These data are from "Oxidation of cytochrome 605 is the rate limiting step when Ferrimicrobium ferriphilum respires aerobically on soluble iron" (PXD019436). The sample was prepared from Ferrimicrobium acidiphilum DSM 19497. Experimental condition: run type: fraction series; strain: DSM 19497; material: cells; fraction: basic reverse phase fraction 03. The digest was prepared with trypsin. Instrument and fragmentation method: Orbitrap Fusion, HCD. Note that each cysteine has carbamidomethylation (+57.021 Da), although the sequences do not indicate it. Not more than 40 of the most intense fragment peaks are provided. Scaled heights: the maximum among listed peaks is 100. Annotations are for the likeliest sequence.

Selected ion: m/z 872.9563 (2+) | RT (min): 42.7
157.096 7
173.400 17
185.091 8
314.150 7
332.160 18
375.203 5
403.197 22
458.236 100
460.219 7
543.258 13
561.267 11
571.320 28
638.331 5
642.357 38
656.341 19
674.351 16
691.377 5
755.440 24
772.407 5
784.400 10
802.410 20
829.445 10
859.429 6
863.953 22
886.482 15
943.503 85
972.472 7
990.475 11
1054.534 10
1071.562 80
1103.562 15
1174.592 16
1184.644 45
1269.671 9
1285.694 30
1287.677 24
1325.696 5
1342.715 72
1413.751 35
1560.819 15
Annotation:
m/z 458.24: y_4
m/z 943.50: y_9
m/z 1071.56: y_10
m/z 1342.72: y_13
m/z 1184.64: y_11
m/z 642.36: y_6
m/z 1413.75: y_14
m/z 1285.69: y_12
m/z 571.32: y_5
m/z 1287.68: b_13
m/z 755.44: y_7
m/z 863.95: prec-18^2+
m/z 403.20: b_4
m/z 802.41: b_8
m/z 656.34: b_7-18
m/z 332.16: b_3
m/z 1174.59: b_12
m/z 674.35: b_7
m/z 1103.56: b_11
m/z 886.48: y_8
m/z 1560.82: y_15
m/z 543.26: b_6-18
m/z 561.27: b_6
m/z 990.48: b_10
m/z 1054.53: y_10-17
m/z 829.45: y_16^2+
m/z 784.40: b_8-18
m/z 1269.67: b_13-18
m/z 185.09: b_2
m/z 314.15: b_3-18
m/z 460.22: b_5
m/z 157.10: a_2
m/z 859.43: b_9
m/z 1325.70: y_13-17
m/z 375.20: a_4
m/z 772.41: y_15-17^2+
Proposed peptide: SPFAGTLQGMIALPGER
Probability: 99%
Calculated monoisotopic mass: 1743.8978 Da | Precursor error: +0.1 ppm | Intensity explained: 96% | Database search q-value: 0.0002 | Taxon: Ferrimicrobium acidiphilum | Observed mass: 1743.898 Da